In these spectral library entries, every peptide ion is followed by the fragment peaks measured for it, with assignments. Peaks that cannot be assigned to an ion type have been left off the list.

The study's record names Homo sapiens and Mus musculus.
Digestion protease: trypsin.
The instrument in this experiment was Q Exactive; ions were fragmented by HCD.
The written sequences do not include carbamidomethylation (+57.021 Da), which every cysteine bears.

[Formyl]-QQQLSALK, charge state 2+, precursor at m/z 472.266
84.045,46% <immonium Q-NH3>
84.082,29% <immonium K-NH3>
86.097,100% <immonium L/I>
101.072,28% <immonium Q>
129.066,20% <a1>
129.103,50% <y1-H2O>
130.087,25% <y1-NH3>
147.113,50% <y1>
157.061,22% <b1>
201.124,6% <y4-NH3²⁺>
242.186,4% <y2-H2O>
254.152,5% <int. LSA-H2O>
257.126,4% <a2>
260.198,19% <y2>
267.109,17% <b2-H2O>
268.093,15% <b2-NH3>
272.161,6% <int. LSA>
285.120,15% <b2>
331.234,11% <y3>
385.232,7% <y7-H2O²⁺>
395.166,7% <b3-H2O>
396.154,4% <b3-NH3>
413.178,7% <b3>
418.267,37% <y4>
463.263,13% <precursor-H2O²⁺>
531.352,23% <y5>
642.388,9% <y6-NH3>
659.411,13% <y6>
666.326,3% <b6-H2O>
770.442,5% <y7-NH3>
Reliability: 90%